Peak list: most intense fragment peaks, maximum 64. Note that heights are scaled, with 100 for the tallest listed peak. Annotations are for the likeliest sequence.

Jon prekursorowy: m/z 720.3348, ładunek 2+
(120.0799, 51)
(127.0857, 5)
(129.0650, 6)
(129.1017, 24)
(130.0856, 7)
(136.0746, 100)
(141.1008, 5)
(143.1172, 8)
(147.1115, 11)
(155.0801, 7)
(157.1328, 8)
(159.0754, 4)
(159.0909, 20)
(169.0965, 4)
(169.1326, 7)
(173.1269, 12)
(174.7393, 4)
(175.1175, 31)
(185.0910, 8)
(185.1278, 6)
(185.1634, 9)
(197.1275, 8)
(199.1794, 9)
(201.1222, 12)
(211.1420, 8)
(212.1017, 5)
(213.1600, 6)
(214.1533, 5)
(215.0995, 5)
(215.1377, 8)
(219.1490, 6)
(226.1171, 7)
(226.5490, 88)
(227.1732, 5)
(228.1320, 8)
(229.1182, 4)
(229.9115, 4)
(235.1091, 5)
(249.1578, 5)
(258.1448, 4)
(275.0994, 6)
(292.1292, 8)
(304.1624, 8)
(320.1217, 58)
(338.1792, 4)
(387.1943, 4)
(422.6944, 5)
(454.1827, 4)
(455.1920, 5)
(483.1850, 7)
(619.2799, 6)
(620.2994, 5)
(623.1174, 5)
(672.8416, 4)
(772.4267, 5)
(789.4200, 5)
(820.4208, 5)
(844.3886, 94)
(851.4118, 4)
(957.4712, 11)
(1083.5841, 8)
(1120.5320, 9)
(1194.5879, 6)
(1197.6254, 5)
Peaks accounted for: 129.07 (a1), 136.07 (immonium Y), 159.09 (immonium W), 175.12 (y1), 211.14 (internal-IP), 226.12 (internal-PQ), 292.13 (a2), 304.16 (y2), 320.12 (b2), 422.69 (y6^2+), 455.19 (a3), 483.19 (b3), 619.28 (y4), 844.39 (y6), 957.47 (y7), 1120.53 (y8)
Peptide call: (ac)-NYYIPQWEER (99%)
Elemental formula: C67H90N16O20
Error: +2.3 ppm
Bonds covered: 6 of 9
Precursor neutral mass: 1438.655 Da

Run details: Sample details: material: tomb wall material. Proteolytic enzyme: trypsin. Instrument: Orbitrap Exploris 480.